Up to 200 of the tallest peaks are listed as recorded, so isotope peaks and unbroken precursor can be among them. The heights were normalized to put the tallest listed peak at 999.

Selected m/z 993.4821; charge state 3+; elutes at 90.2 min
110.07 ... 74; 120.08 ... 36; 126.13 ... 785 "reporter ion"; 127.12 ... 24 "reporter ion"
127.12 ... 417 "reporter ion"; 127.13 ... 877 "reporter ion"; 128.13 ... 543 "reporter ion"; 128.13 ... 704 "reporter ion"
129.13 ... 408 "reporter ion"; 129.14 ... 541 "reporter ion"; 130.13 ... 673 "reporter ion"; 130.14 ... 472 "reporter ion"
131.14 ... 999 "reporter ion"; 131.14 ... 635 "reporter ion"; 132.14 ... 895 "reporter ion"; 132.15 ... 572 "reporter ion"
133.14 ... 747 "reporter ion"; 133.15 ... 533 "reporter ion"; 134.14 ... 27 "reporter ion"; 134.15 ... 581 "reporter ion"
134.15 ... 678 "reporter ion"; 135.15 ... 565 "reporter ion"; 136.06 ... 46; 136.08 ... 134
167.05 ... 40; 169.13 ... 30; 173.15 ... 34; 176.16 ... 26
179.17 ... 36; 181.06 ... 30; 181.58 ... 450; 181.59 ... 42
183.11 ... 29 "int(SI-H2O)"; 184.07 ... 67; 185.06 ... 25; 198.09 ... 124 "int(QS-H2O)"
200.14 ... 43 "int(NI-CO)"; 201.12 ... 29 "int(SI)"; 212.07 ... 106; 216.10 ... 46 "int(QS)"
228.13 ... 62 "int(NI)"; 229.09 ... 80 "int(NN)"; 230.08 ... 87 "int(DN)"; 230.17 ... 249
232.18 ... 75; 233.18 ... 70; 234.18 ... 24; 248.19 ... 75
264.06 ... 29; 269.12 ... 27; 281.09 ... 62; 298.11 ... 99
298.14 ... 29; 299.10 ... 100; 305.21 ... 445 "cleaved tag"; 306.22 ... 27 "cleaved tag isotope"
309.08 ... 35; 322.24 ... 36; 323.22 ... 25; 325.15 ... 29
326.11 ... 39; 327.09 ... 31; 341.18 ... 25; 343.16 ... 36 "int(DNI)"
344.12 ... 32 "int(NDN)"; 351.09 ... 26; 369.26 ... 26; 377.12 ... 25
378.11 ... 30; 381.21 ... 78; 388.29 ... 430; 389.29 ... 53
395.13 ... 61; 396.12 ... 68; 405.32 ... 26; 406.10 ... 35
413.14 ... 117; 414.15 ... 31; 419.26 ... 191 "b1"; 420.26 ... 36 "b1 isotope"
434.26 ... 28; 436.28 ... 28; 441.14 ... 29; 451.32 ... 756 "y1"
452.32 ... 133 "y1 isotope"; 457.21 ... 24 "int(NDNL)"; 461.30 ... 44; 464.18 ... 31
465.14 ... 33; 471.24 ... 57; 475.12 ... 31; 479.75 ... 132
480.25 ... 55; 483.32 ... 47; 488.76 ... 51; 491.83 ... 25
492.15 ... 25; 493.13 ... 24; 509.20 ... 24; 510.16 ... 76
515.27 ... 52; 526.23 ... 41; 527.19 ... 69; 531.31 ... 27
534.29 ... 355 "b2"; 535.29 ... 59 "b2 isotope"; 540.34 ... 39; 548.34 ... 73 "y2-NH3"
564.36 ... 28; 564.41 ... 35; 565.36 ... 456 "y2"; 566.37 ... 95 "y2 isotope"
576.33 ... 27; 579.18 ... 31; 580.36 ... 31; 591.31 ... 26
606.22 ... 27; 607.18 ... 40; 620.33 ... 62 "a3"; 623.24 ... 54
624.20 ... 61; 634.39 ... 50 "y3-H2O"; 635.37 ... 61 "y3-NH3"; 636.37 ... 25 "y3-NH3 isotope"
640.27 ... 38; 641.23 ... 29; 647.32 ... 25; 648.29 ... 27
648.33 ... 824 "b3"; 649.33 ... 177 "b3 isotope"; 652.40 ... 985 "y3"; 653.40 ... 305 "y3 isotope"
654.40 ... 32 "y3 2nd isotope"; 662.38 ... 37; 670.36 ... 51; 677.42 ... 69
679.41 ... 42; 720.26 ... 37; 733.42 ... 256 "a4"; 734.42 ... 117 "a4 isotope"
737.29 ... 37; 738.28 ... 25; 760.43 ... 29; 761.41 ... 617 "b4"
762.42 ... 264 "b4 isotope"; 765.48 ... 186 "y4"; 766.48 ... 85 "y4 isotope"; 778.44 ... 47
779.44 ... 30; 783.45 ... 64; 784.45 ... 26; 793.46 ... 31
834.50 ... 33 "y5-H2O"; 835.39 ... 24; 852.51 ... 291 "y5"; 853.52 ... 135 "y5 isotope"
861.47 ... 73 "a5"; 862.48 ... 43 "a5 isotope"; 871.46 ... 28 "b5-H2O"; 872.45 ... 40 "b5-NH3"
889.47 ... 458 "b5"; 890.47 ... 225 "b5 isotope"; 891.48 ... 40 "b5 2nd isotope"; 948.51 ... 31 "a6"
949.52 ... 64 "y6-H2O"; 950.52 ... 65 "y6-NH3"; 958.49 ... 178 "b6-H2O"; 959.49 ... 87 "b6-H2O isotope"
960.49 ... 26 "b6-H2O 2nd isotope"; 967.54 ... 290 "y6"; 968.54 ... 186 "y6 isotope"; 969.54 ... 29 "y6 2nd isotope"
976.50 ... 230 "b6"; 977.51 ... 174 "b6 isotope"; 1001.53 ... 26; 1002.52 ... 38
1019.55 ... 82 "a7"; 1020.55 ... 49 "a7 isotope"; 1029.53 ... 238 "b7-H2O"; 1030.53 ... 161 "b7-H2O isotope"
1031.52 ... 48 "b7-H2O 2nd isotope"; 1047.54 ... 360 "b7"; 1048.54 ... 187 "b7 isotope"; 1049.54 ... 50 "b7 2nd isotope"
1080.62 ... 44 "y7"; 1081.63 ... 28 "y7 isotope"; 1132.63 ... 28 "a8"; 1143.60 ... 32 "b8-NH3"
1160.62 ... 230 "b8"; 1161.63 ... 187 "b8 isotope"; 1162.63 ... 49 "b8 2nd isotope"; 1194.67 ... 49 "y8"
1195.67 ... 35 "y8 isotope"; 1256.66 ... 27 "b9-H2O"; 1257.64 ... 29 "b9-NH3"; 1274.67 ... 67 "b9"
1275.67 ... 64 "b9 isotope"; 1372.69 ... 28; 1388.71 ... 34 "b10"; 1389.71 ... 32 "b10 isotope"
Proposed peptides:
1. [+304.2071]-NDNIQSAINNS[+79.9663]NDNLDSISNK[+304.2071] 99%
Mods: a TMTpro tag on the N-terminus, phosphorylation on S11 and a TMTpro tag on K21 | Elemental formula: C106[13C]14H199N32[15N]4O49P | Bond coverage: 18 of 20 | Taxon: Plasmodium falciparum | Residues whose order the peaks leave open: S11-D13

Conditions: The sample was sourced from Plasmodium falciparum 3D7. Recorded for this sample: strain: 3D7; material: schizonts; treatment: compound 2 for 2 h then washout for 15 min; extract: phosphopeptides (SMOAC TiO2 and Fe-NTA), high pH reversed-phase fraction; tmt mix: PKG-GFP control, pkg T695A and pkg T695E lines (rapamycin treated), 3 biological x 2 technical replicates; fraction: 4. Peptides were generated by digestion with trypsin. MS2 spectra: HCD, acquired on Orbitrap Eclipse.